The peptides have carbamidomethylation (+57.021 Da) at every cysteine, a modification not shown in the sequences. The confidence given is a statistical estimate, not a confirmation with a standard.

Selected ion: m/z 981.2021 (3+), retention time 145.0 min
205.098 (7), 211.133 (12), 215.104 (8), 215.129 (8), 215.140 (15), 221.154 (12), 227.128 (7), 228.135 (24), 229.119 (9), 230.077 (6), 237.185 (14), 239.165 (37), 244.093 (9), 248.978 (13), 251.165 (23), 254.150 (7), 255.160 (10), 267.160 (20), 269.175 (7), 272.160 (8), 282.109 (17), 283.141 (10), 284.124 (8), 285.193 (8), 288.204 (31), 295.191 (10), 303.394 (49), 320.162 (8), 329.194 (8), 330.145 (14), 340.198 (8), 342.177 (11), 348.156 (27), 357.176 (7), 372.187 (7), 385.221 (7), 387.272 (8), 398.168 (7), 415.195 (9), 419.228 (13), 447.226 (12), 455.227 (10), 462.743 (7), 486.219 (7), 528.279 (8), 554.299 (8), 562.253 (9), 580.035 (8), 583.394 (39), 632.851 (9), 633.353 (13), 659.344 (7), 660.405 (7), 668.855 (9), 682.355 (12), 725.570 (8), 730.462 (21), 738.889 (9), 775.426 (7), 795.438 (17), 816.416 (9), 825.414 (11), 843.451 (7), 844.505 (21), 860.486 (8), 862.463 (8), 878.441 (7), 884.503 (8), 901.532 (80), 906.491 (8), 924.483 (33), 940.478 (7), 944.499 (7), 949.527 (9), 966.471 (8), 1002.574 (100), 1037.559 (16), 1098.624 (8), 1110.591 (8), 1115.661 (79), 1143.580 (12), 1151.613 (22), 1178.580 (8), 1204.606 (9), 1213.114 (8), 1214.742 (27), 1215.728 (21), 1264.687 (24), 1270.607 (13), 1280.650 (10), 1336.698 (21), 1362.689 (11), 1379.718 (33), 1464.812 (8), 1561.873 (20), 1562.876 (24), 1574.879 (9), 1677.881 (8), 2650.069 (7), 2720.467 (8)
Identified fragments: 1002.574 (y9); 901.532 (y8); 1115.661 (y10); 583.394 (y5); 924.483 (b8); 288.204 (y2); 348.156 (int PSY); 1214.742 (y11); 1562.876 (y14 iso1); 844.505 (y7); 730.462 (y6); 1561.873 (y14); 795.438 (b7); 1037.559 (b9); 330.145 (int PSY-H2O); 211.133 (b4-H2O 2+); 682.355 (b6); 447.226 (int PSYV); 1362.689 (b12-H2O); 455.227 (int PAK[Carbamyl]D); 415.195 (int K[Carbamyl]DQ); 1098.624 (y10-NH3); 1464.812 (y13); 272.160 (int ITG); 554.299 (b5); 387.272 (y3); 884.503 (y8-NH3); 528.279 (int K[Carbamyl]DQL); 340.198 (int PAK[Carbamyl]); 254.150 (int ITG-H2O); 486.219 (int DQLE); 357.176 (int DQL); 944.499 (y17-NH3 2+); 462.743 (b8 2+)
Assignment: VPAK[Carbamyl]DQLELDIDPSYVITGNFPVVIR
Assignment confidence: moderate, 75%
Alternative assignments: [Carbamyl]-VPAKDQLELDIDPSYVITGNFPVVIR [very low, 10%]
Localization is not certain.
Protein: 5-formaminoimidazole-4-carboxamide-1-(beta)-D-ribofuranosyl 5'-monophosphate synthetase (purP, Q6LXH8); Location: 239-264; Organism: Methanococcus maripaludis

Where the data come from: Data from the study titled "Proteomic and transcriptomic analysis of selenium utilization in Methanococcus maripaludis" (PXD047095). Organism: Methanococcus maripaludis. Sample conditions: strain: JJ (DSM 2067); genome: CP026606; material: cells; medium: McSe medium. The proteins had been digested by trypsin. The instrument was Q Exactive, and the fragmentation method was HCD.